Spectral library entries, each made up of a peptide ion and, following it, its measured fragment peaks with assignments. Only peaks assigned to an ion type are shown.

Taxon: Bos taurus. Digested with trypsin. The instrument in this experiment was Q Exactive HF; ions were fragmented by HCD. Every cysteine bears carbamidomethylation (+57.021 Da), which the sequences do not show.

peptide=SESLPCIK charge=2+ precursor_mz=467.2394
147.113, 3213 <y1>
189.087, 8374 <a2>
217.082, 4797 <b2>
260.195, 1254 <y2>
286.105, 1945 <b3-H2O>
304.112, 4985 <b3>
371.177, 1410 <int(LPC)>
517.280, 10000 <y4>
630.363, 1144 <y5>
717.397, 4719 <y6>
Est. probability: 0.99